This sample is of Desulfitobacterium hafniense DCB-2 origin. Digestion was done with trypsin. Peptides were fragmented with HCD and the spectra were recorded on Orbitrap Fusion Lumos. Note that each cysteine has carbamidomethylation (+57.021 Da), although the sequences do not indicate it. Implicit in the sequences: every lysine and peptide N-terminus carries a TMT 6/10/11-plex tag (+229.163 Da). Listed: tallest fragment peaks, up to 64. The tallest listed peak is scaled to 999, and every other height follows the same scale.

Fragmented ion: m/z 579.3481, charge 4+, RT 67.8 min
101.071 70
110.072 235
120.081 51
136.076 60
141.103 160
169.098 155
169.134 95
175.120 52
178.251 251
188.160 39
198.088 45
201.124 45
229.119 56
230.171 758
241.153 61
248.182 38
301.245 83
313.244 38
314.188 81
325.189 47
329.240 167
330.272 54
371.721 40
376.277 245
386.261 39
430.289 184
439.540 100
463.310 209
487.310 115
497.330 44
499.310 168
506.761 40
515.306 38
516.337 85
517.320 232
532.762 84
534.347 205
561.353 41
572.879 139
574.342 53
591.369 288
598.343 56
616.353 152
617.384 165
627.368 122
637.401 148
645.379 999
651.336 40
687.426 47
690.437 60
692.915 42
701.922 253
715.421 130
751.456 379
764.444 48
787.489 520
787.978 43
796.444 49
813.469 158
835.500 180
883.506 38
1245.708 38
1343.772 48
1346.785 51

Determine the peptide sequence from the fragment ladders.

The neutral mass of the precursor (m/z 579.3481, 4+) is 2313.363 Da.

y ladder from the C-terminus, baseline water + proton = 19.018:
y1 376.277: +357.259 = K(+229.16)
y2 463.310: +87.033 = S
y3 591.369: +128.059 = Q
y4 690.437: +99.068 = V
y5 787.489: +97.052 = P
Spacing between the final y ion and MH+: 1526.88 = an open gap

b ladder as read from the N-terminus, with a proton (1.007) as the base:
b1 329.240: +328.233 = V with the terminal +229.16
b2 430.289: +101.049 = T
b3 517.320: +87.031 = S
b4 645.379: +128.059 = Q
b6 813.469: +168.090 = maybe A + P; order not shown

Between the cleavages of b 813.469 and y 787.489, by the precursor mass: 714.42 = an open gap

Reading, N- to C-terminus: VTSQ(168.090 Da)(714.42 Da)PVQSK (unresolved stretches are given as masses).

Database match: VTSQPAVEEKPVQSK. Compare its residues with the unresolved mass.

Gap 168.090 -> PA (168.090)
Gap 714.42 -> VEEK[+229.1629] (714.411)
Peptide mass: 2313.351 Da (calculated).

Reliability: almost certain, 99%
Peak annotations:
101.071: imm Q
141.103: internal-PA-28
169.098: internal-PA
201.124: internal-VE-28
229.119: internal-VE
230.171: whole tag
301.245: a1
325.189: internal-PVQ
329.240: b1
376.277: y1
430.289: b2
463.310: y2
487.310: internal-EK
499.310: b3-18
517.320: b3
572.879: y6(2+)
574.342: y3-17
591.369: y3
598.343: internal-EEK-18
616.353: internal-EEK
617.384: a4
627.368: b4-18
637.401: y7(2+)
645.379: b4
690.437: y4
692.915: y8-18(2+)
701.922: y8(2+)
715.421: internal-VEEK
751.456: y9(2+)
764.444: b10(2+)
787.489: y5
796.444: b6-17
813.469: b6
835.500: y11(2+)
883.506: internal-PAVEEK